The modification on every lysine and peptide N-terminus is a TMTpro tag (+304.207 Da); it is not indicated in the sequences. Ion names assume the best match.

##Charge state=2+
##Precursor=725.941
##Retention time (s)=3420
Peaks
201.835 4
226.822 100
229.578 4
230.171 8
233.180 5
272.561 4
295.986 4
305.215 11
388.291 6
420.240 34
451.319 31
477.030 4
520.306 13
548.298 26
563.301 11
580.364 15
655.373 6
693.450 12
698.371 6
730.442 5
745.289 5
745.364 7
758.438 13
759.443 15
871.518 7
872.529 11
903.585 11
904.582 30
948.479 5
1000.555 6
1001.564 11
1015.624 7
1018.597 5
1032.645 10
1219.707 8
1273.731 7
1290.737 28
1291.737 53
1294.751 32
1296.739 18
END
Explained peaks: 451.319 y1, 580.364 y2, 693.450 y3, 903.585 y5, 420.240 b1, 548.298 b2, 758.438 b4, 871.518 b5, 1000.555 b6, 520.306 a2, 730.442 a4, 305.215 tag ion
Sequences that fit:
1. DQPILEK (95%)
Molecular formula: C53[13C]14H113N11[15N]4O19 | Share of listed intensity explained: 30% | Source protein: Formamidopyrimidine-DNA glycosylase (mutM, Q6ML45) | Residues: 20-26 | Taxon: Bdellovibrio bacteriovorus | Precursor neutral mass: 1449.867 Da | Order not fixed by the main ion series: P3-I4

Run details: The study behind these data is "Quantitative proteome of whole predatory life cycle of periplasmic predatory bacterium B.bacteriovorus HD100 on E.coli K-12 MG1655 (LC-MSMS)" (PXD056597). The specimen is from Bdellovibrio bacteriovorus HD100. The sample: strain: HD100 and K-12 MG1655; material: cell pellet; genotype: wild type; medium: Ca/HEPES buffer. The protease here was trypsin. Which instrument? Orbitrap Fusion Lumos.